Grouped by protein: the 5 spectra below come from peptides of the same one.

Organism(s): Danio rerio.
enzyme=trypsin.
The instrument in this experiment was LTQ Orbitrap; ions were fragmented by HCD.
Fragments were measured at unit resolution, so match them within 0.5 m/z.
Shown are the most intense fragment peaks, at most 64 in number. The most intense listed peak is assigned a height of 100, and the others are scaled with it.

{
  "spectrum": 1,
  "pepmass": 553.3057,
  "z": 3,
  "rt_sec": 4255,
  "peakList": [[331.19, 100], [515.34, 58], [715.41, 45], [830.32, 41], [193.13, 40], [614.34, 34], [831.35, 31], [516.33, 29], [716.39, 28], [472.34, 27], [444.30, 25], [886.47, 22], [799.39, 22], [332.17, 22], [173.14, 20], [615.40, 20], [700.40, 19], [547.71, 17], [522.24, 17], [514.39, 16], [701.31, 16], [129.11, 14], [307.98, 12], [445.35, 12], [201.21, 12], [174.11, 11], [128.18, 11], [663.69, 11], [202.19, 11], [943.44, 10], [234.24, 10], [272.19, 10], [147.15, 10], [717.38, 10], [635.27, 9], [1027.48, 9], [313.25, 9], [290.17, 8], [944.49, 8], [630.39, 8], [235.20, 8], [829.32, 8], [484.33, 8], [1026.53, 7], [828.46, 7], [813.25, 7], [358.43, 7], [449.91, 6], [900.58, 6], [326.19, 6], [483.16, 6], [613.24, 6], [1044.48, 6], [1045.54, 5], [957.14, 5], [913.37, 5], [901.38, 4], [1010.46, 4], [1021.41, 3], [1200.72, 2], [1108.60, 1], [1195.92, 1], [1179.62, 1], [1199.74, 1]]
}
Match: NSEKELELTVALPSK
Probability: 0.99
Fragment ions: 147.15: y1, 234.24: y2, 331.19: y3, 444.30: y4, 515.34: y5, 614.34: y6, 307.98: y6++, 715.41: y7, 358.43: y7++, 828.46: y8, 1199.74: y11, 830.32: b7, 943.44: b8, 472.34: b8++, 1044.48: b9, 129.11: y1-H2O, 1026.53: b9-H2O, 1027.48: b9-NH3, 313.25: y3-H2O or b3-H2O

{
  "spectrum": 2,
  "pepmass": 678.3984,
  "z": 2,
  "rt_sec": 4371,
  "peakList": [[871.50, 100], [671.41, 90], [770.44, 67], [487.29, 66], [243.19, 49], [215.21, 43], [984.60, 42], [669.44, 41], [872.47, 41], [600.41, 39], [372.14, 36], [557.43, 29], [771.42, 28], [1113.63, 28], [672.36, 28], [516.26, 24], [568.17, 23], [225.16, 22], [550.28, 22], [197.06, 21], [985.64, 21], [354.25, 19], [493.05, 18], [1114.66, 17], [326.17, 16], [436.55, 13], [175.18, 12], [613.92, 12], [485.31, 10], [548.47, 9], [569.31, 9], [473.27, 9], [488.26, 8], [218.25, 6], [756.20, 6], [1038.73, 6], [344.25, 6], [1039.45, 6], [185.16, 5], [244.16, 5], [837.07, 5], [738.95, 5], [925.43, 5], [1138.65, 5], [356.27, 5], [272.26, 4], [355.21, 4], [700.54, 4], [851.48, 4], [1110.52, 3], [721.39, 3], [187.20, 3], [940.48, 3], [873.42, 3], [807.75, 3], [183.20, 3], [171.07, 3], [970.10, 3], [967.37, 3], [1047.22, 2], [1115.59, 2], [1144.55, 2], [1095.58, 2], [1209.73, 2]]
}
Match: ELELTVALPSKR
Probability: 0.99
Fragment ions: 175.18: y1, 487.29: y4, 600.41: y5, 671.41: y6, 770.44: y7, 871.50: y8, 436.55: y8++, 984.60: y9, 493.05: y9++, 1113.63: y10, 557.43: y10++, 613.92: y11++, 243.19: b2, 372.14: b3, 485.31: b4, 1095.58: y10-H2O, 548.47: y10-H2O++, 1209.73: y11-NH3, 225.16: b2-H2O, 354.25: b3-H2O, 568.17: b5-H2O, 851.48: b8-H2O, 215.21: a2, 344.25: a3, 669.44: p-H2O++, 355.21: b3-H2O isotope, 488.26: y4 isotope, 569.31: b5-H2O isotope, 672.36: y6 isotope, 771.42: y7 isotope, 872.47: y8 isotope, 985.64: y9 isotope, 1114.66: y10 isotope

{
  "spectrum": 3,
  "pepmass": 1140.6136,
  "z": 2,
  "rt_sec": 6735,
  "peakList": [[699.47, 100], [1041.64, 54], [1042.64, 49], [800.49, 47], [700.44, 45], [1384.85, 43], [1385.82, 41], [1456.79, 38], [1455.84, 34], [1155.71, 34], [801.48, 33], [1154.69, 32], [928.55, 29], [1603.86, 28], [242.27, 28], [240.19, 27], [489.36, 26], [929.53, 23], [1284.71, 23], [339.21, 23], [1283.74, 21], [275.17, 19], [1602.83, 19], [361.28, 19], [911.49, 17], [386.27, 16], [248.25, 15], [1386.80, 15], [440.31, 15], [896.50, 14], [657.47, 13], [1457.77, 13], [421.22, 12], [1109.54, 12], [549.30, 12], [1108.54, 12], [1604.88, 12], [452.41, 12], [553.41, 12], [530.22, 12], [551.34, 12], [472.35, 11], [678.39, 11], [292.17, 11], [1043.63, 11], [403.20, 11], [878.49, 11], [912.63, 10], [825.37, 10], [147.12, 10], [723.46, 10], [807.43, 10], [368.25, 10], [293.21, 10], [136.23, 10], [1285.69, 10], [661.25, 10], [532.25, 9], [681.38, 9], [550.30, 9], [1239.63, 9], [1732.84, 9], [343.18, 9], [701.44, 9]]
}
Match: GSLQYEFATEILQTPIQLTK
Probability: 0.99
Fragment ions: 147.12: y1, 248.25: y2, 361.28: y3, 489.36: y4, 699.47: y6, 800.49: y7, 928.55: y8, 1041.64: y9, 1154.69: y10, 1283.74: y11, 1384.85: y12, 1455.84: y13, 1602.83: y14, 386.27: b4, 549.30: b5, 678.39: b6, 825.37: b7, 896.50: b8, 1239.63: b11, 343.18: y3-H2O, 472.35: y4-NH3, 681.38: y6-H2O, 911.49: y8-NH3, 240.19: b3-H2O, 368.25: b4-H2O, 532.25: b5-NH3, 661.25: b6-NH3, 807.43: b7-H2O, 878.49: b8-H2O, 1108.54: b10-H2O, 1109.54: b10-NH3, 700.44: y6 isotope, 912.63: y8-NH3 isotope, 1385.82: y12 isotope, 1456.79: y13 isotope

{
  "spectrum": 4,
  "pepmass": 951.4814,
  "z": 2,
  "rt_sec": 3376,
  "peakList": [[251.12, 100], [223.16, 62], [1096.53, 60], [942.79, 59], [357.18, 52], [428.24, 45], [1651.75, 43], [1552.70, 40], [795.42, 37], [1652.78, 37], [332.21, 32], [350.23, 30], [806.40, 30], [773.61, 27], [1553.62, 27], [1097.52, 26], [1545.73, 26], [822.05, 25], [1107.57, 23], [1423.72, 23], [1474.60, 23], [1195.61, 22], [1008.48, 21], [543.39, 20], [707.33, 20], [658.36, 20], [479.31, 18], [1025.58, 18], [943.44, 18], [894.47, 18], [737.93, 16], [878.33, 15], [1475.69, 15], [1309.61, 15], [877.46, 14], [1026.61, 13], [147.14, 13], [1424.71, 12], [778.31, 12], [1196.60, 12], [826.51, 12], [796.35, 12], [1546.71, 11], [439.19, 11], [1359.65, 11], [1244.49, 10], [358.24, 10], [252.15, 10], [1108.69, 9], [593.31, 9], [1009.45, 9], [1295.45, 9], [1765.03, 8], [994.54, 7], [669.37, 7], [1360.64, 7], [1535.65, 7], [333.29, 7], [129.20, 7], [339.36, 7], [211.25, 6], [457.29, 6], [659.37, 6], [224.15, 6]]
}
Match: HLVENNVAMVHDDAPLK
Probability: 0.99
Fragment ions: 147.14: y1, 357.18: y3, 428.24: y4, 543.39: y5, 658.36: y6, 795.42: y7, 894.47: y8, 1025.58: y9, 1096.53: y10, 1195.61: y11, 1309.61: y12, 1423.72: y13, 1552.70: y14, 1651.75: y15, 826.51: y15++, 1765.03: y16, 251.12: b2, 350.23: b3, 479.31: b4, 593.31: b5, 707.33: b6, 806.40: b7, 877.46: b8, 1008.48: b9, 1107.57: b10, 1244.49: b11, 1359.65: b12, 1474.60: b13, 737.93: b13++, 1545.73: b14, 773.61: b14++, 822.05: b15++, 129.20: y1-H2O, 339.36: y3-H2O, 1535.65: y14-NH3, 332.21: b3-H2O, 223.16: a2, 778.31: y7-NH3 or a7, 942.79: p-H2O++, 943.44: p-NH3++, 358.24: y3 isotope, 659.37: y6 isotope, 796.35: y7 isotope, 1009.45: b9 isotope, 1026.61: y9 isotope, 1097.52: y10 isotope, 1108.69: b10 isotope, 1196.60: y11 isotope, 1360.64: b12 isotope, 1424.71: y13 isotope, 1475.69: b13 isotope, 1546.71: b14 isotope, 1553.62: y14 isotope, 1652.78: y15 isotope

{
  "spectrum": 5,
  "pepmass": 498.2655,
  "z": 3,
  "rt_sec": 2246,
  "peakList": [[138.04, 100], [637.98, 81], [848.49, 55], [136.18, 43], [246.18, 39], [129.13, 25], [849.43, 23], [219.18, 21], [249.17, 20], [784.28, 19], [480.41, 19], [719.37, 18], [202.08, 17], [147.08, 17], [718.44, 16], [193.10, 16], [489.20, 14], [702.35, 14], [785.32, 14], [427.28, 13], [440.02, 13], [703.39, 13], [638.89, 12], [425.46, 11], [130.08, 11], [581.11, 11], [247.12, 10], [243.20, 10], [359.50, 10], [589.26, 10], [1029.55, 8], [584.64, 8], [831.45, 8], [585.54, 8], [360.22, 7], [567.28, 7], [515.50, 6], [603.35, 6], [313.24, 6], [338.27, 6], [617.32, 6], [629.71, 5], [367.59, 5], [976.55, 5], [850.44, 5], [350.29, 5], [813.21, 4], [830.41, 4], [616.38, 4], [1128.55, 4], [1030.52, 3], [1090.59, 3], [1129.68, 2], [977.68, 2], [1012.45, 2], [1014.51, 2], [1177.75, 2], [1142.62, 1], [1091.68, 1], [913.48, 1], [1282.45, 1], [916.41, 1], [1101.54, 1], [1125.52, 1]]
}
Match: AM(+15.99)PSNKPLASAYVK
Probability: 0.99
Fragment ions: 147.08: y1, 246.18: y2, 480.41: y4, 567.28: y5, 848.49: y8, 976.55: y9, 1090.59: y10, 1177.75: y11, 589.26: y11++, 637.98: y12++, 219.18: b2, 129.13: y1-H2O, 830.41: y8-H2O, 831.45: y8-NH3, 702.35: y13-H2O++, 617.32: a6, 202.08: b4++ or b2-NH3, 489.20: y9++ or a5, 136.18: Y immonium, 849.43: y8 isotope, 977.68: y9 isotope, 1091.68: y10 isotope

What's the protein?
Vitellogenin 2 (vtg2, Q1MTC4).